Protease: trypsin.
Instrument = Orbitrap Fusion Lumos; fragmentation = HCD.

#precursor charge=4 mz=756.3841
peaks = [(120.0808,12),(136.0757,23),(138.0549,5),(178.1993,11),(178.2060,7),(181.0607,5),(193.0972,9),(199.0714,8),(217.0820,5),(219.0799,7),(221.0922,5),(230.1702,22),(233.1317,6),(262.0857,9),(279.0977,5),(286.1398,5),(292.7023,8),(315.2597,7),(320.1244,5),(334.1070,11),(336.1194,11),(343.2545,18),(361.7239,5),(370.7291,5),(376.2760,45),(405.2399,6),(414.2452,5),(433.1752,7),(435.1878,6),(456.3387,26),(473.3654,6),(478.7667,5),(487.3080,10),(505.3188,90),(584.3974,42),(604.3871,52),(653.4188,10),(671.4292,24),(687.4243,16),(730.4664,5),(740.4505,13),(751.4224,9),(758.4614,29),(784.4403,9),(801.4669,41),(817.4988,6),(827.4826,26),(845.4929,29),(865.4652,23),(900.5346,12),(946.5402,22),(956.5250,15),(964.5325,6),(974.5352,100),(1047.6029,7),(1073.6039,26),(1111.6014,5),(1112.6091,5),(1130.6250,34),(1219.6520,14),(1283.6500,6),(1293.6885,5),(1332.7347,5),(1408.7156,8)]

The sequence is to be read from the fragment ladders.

Precursor neutral mass is 3021.507 Da (m/z 756.3841, charge state 4+).

y fragments, read from the C-terminus, starting with one water and one proton (19.018):
y1 376.2760: +357.2582 = K(+229.16)
y2 505.3188: +129.0428 = E
y3 604.3871: +99.0683 = V
y4 751.4224: +147.0353 = M(+15.99)
y5 865.4652: +114.0428 = N
y6 964.5325: +99.0673 = V
y7 1111.6014: +147.0689 = F
y9 1283.6500: +172.0486 = a gap consistent with D + G
Whole peptide (MH+) minus the last y ion: 1738.86 = residues not identified by this step

b series from the N-terminal end, starting value H+ (1.007):
b1 343.2545: +342.2472 = L/I with the terminal +229.16
b2 456.3387: +113.0842 = L/I
b3 584.3974: +128.0587 = Q
b4 671.4292: +87.0318 = S
b5 758.4614: +87.0322 = S
b6 845.4929: +87.0315 = S
b7 974.5352: +129.0423 = E
b8 1073.6039: +99.0687 = V
b9 1130.6250: +57.0211 = G
b10 1293.6885: +163.0635 = Y
b11 1408.7156: +115.0271 = D

The complement of y 1283.6500 lies 331.16 from b 1408.7156: residues not identified by this step

From these steps alone: (tmt)-LLQSSSEVGYD[gap 331.16][gap 172.0486]FVNM(ox)VEK(tmt). L = Leu or Ile.

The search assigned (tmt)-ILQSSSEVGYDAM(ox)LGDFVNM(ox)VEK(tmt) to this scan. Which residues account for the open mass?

AM(ox)L weighs 331.157, for the gap of 331.16.
GD weighs 172.048, for the gap of 172.0486.
Peptide mass: 3021.508 Da (calculated).

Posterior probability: 99%
Annotated peaks:
mz,ion
120.08,imm F
136.08,imm Y
193.10,int(GY-CO)
199.07,int(SE-H2O)
217.08,int(SE)
219.08,int(AM(ox))
221.09,int(GY)
230.17,whole tag
262.09,int(NM(ox))
279.10,int(YD)
286.14,int(EVG)
315.26,a1
320.12,int(GDF)
334.11,int(DAM(ox))
336.12,int(GYD)
343.25,b1
376.28,y1
433.18,int(M(ox)LGD)
435.19,int(VGYD)
456.34,b2
487.31,y2-H2O
505.32,y2
584.40,b3
604.39,y3
653.42,b4-H2O
671.43,b4
687.42,y4-CH4SO
730.47,a5
740.45,b5-H2O
751.42,y4
758.46,b5
801.47,y5-CH4SO
817.50,a6
827.48,b6-H2O
845.49,b6
865.47,y5
900.53,y6-CH4SO
946.54,a7
956.53,b7-H2O
964.53,y6
974.54,b7
1047.60,y7-CH4SO
1073.60,b8
1111.60,y7
1112.61,b9-H2O
1130.63,b9
1219.65,y9-CH4SO
1283.65,y9
1293.69,b10
1332.73,y10-CH4SO
1408.72,b11